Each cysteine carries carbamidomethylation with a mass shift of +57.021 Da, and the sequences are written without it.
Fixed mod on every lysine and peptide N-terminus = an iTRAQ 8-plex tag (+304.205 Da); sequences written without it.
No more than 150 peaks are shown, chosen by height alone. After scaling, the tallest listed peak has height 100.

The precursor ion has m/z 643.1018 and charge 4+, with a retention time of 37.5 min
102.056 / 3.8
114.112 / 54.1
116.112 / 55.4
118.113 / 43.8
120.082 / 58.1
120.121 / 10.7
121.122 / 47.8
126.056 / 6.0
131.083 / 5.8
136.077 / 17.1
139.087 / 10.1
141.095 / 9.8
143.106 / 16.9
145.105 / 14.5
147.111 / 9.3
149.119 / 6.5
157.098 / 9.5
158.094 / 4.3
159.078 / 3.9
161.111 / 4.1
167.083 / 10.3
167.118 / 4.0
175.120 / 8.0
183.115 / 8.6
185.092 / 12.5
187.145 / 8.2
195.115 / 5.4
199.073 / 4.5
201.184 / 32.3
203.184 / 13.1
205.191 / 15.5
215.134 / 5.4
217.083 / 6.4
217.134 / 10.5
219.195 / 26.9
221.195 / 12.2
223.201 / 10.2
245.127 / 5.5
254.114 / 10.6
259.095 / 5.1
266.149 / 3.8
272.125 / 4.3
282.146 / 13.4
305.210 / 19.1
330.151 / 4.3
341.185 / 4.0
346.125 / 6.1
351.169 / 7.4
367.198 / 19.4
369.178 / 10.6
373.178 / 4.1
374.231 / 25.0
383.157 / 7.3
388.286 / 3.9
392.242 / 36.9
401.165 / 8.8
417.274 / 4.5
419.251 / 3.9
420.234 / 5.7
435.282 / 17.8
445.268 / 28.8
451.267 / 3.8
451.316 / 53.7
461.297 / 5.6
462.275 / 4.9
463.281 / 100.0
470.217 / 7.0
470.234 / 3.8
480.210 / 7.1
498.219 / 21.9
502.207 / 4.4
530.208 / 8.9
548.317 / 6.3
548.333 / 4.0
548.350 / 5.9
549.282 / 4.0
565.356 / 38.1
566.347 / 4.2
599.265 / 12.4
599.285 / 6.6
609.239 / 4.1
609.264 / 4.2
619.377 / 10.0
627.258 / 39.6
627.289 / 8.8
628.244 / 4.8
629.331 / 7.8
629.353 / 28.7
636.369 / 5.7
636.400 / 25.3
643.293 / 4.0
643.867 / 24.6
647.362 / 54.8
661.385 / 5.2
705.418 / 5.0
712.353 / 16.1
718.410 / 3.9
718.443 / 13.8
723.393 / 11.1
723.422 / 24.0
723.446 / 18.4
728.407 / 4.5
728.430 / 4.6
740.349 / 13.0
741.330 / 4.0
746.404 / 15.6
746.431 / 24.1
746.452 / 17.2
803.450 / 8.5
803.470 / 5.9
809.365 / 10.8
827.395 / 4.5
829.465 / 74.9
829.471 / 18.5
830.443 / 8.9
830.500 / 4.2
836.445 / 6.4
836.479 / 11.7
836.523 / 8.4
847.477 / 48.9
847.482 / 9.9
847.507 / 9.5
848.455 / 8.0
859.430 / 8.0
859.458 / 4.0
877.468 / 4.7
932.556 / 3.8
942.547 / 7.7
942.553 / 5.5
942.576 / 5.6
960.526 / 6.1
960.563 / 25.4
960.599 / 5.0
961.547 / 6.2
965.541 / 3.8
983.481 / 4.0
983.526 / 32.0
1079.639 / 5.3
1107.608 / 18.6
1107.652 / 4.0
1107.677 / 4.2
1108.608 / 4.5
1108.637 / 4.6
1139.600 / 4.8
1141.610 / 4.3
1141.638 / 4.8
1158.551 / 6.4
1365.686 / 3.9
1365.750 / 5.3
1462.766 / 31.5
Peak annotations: y1 451.316, y2 565.356, y3 636.400, y4 723.422, y5 836.523, y6 965.541, y10 1365.686, y11 1462.766, b1 392.242, b2 463.281, b4 647.362, b5 746.431, b6 847.482, b7 960.563, b8 1107.652, y2-NH3 548.333, y3-NH3 619.377, y4-H2O 705.418, b2-H2O 445.268, b4-H2O 629.353, b5-H2O 728.430, b6-H2O 829.471, b7-H2O 942.553, a2 435.282, a5 718.443, a8 1079.639, internal PSS-H2O 254.114, internal PSS 272.125, internal PPS 282.146, internal SEE 346.125, internal PPSS 369.178, internal PSSE 401.165, internal PPSSE 498.219, internal PSSEE 530.208, internal PPSSEE 627.258, internal PSSEEL 643.293, cleaved tag 305.210, tag reporter 114.112, tag reporter 116.112, tag reporter 118.113, tag reporter 120.121, tag reporter 121.122
Top candidate: SAPSVTLFPPSSEELSANK (99%)
Modified residues: only the fixed ones
Formula: C100[13C]14H185N27[15N]2O37
Calculated monoisotopic mass: 2568.3897 Da
Explained intensity: 47%
Backbone bonds with an ion: 14 of 18
Observed mass: 2568.378 Da
Stretches of unproven order: P3-S4, P10-E13

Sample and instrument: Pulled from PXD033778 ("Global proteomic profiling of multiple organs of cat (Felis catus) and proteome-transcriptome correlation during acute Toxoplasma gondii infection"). The origin of the sample is Felis catus. Experimental condition: time: 7 days post-infection. Enzymatic digestion was performed using trypsin. Mass spectrometer: TripleTOF 5600.